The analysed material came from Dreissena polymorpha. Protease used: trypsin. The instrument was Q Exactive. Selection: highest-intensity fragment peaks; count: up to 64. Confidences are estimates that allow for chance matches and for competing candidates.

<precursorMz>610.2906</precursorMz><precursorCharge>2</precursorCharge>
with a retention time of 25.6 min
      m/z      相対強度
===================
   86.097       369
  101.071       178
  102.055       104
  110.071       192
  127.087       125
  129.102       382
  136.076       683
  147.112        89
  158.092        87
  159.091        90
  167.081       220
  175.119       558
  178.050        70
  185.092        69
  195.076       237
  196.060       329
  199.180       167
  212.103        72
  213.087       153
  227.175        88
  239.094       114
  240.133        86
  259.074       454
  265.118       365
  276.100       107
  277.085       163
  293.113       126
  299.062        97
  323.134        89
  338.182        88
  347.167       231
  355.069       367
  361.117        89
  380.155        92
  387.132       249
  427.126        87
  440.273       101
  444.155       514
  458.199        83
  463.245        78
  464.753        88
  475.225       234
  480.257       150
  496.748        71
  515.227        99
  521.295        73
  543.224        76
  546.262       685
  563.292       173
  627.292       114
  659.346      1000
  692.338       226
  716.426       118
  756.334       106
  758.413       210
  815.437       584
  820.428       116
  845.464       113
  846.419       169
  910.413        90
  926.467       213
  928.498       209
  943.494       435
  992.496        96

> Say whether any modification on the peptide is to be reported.
Yes, the peptide bears oxidation on M2.

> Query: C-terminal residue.
That is arginine (R).

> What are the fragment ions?
175.12  y1 +R
475.23  y4 +EGN
546.26  y5 +A
659.35  y6 +L
758.41  y7 +V
815.44  y8 +G
943.49  y9 +Q
277.09  b2 +EM(ox)
158.09  y1-NH3
458.20  y4-NH3
926.47  y9-NH3
463.25  y9-H2O^2
213.09  b2-CH4SO
259.07  b2-H2O
387.13  b3-H2O
444.16  b4-H2O
543.22  b5-H2O
102.06  a1
276.10  int. M(ox)Q
86.10  immonium L/I
101.07  immonium Q

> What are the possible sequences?
EM(ox)QGVLAEGNR
Estimated confidence: 0.99